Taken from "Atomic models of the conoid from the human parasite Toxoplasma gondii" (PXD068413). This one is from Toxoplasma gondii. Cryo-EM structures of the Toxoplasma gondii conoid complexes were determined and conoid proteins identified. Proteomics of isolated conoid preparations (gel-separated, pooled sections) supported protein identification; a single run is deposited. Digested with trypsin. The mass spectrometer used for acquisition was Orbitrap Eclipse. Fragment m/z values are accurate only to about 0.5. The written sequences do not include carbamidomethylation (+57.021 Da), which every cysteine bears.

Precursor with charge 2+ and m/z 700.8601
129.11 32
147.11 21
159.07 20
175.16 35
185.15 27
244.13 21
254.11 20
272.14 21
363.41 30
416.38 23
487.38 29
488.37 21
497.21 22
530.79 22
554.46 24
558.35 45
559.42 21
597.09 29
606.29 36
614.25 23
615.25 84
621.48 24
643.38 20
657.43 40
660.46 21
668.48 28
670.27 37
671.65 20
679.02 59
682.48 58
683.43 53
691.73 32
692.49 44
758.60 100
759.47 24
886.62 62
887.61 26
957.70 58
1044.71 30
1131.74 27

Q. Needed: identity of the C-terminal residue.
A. Arginine, R.

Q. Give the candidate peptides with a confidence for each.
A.
- GDPSSAQTVAAAAVR - 99%

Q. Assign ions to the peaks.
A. y_1+ = 175.16 | y_4+ = 416.38 | y_5+ = 487.38 | y_6+ = 558.35 | y_7+ = 657.43 | y_8+ = 758.60 | y_9+ = 886.62 | y_10+ = 957.70 | y_11+ = 1044.71 | y_12+ = 1131.74 | y_13++ = 615.25 | b_7+ = 643.38 | b_6-H2O+ = 497.21 | precursor-H2O++ = 691.73 | y_6+ isotope = 559.42 | y_8+ isotope = 759.47 | y_9+ isotope = 887.61